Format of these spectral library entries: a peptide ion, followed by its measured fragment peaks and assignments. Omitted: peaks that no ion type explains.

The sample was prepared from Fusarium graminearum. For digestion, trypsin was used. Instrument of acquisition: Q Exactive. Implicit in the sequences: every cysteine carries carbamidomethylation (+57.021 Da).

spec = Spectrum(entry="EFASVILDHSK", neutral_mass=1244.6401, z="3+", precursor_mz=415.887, peaks={120.081: (100, "imm(F)"), 599.317: (80, "y5"), 712.401: (76, "y6"), 159.113: (70, "int. SV-CO"), 486.232: (37, "y4"), 371.204: (32, "y3"), 240.135: (25, "int. ASV-H2O"), 249.124: (24, "a2"), 187.108: (23, "int. SV"), 185.165: (20, "int. VI-CO"), 110.072: (18, "imm(H)"), 131.082: (17, "int. AS-CO"), 356.703: (15, "y6²⁺"), 253.094: (15, "int. DH"), 225.099: (15, "int. HS"), 199.181: (14, "int. IL-CO"), 234.145: (14, "y2"), 581.306: (14, "y5-H2O"), 159.077: (14, "int. AS"), 259.108: (13, "b2-H2O"), 366.178: (12, "int. LDH"), 694.389: (9, "y6-H2O"), 353.191: (9, "y3-H2O"), 129.103: (9, "y1-H2O"), 453.211: (9, "int. LDHS"), 811.471: (9, "y7"), 102.056: (9, "a1"), 258.146: (8, "int. ASV"), 191.118: (7, "int. FA-CO"), 468.222: (7, "y4-H2O"), 479.262: (7, "int. ILDH"), 213.160: (7, "int. VI"), 449.755: (6, "y8²⁺"), 330.146: (6, "b3-H2O"), 898.500: (6, "y8"), 141.066: (6, "int. AS-H2O"), 340.126: (6, "int. DHS"), 277.119: (5, "b2"), 300.193: (5, "int. SVI"), 406.240: (4, "y7²⁺"), 300.161: (4, "y5²⁺"), 147.113: (4, "y1"), 227.176: (3, "int. IL"), 322.115: (3, "int. DHS-H2O"), 219.112: (3, "int. FA"), 216.135: (3, "y2-H2O")})
Reliability: confident